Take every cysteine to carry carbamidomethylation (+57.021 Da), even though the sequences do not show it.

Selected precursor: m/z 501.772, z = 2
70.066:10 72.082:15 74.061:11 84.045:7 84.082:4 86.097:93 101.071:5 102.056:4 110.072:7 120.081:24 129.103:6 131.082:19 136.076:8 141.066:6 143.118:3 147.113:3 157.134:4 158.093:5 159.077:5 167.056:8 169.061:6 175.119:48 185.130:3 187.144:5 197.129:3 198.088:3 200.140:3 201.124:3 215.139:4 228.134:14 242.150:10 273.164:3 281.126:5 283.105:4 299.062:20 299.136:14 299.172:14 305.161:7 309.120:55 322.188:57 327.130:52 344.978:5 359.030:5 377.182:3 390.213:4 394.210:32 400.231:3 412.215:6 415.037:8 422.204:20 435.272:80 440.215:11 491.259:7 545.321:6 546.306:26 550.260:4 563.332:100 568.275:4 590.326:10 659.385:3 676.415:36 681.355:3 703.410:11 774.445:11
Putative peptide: [Gln->pyro-Glu]-QGGTLQLFR
Conf.: very strong
Monoisotopic mass: 1001.5294 Da
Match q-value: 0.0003
Neutral mass: 1001.529 Da
Order not fixed by the main ion series: Q1-G2, G3-T4
Interpreted peaks: 74.061 = imm T, 84.045 = a1, 86.097 = imm L/I, 101.071 = imm Q, 120.081 = imm F, 131.082 = int(GT-CO), 141.066 = a2, 158.093 = y1-NH3, 159.077 = int(GT), 169.061 = b2, 175.119 = y1, 187.144 = int(TL-CO), 197.129 = int(TL-H2O), 198.088 = a3, 215.139 = int(TL), 242.150 = int(LQ), 299.136 = a4, 305.161 = y2-NH3, 309.120 = b4-H2O, 322.188 = y2, 327.130 = b4, 422.204 = b5-H2O, 435.272 = y3, 440.215 = b5, 545.321 = y4-H2O, 546.306 = y4-NH3, 550.260 = b6-H2O, 563.332 = y4, 568.275 = b6, 659.385 = y5-NH3, 676.415 = y5, 681.355 = b7

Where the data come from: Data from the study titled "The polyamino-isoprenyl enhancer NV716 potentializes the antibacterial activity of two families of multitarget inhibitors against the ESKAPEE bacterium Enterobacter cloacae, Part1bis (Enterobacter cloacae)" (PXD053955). Species of origin: Enterobacter cloacae. Recorded for this sample: strain: ATCC 23355; material: cell lysate; extract: streptavidin enrichment of click-labelled proteins. Protease for the digest: trypsin. Mass spectrometer used: Q Exactive Plus. The peak lists were processed by MaxQuant, which moves fragments of known charge to their 1+ m/z.